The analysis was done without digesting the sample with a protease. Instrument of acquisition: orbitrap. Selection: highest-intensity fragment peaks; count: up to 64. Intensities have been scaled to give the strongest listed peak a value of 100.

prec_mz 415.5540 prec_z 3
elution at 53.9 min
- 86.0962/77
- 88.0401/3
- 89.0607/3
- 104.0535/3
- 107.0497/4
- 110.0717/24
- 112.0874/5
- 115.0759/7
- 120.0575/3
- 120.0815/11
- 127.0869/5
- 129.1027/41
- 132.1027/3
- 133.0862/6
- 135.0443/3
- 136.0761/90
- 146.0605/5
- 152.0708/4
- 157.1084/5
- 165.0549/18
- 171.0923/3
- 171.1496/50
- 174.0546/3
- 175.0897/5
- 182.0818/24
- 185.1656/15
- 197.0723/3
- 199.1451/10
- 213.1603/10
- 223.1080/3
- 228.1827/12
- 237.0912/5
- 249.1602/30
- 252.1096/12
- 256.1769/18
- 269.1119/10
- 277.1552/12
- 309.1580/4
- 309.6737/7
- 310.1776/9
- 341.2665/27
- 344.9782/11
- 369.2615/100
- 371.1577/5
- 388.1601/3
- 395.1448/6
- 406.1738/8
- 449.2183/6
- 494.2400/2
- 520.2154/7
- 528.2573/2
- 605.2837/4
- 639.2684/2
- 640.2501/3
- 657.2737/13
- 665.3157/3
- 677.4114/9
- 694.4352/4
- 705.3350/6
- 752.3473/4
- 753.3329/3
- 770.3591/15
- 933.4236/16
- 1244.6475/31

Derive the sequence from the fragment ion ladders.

Charge 3+ and m/z 415.5540 put the neutral mass of the precursor at 1243.640 Da.

Start at 19.018 (water plus a proton) and follow the y series from the C-terminus:
y1 182.0818: +163.0640 = Y
y2 269.1119: +87.0301 = S
y3 406.1738: +137.0619 = H
y4 520.2154: +114.0416 = N
y5 657.2737: +137.0583 = H
y6 770.3591: +113.0854 = L/I
y7 933.4236: +163.0645 = Y
Remainder from the last y ion to MH+: 311.22 = an unassigned stretch

That gives {311.22}YLHNHSY; these steps do not settle the rest. Read L as L or I.

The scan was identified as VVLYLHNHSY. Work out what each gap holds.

The gap of 311.22 is VVL, calculated 311.221.
The peptide's calculated mass is 1243.635 Da.

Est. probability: 0.99
What each peak is:
182.08  y1+
269.11  y2+
406.17  y3+
520.22  y4+
657.27  y5+
770.36  y6+
933.42  y7+
199.15  b2+
388.16  y3-H2O+
639.27  y5-H2O+
640.25  y5-NH3+
752.35  y6-H2O+
753.33  y6-NH3+
171.15  a2+
1244.65  prec+
185.17  internal VL-CO
213.16  internal VL
249.16  internal LY-CO
252.11  internal HN
277.16  internal LY
528.26  internal YLHN
86.10  immonium L/I
110.07  immonium H
136.08  immonium Y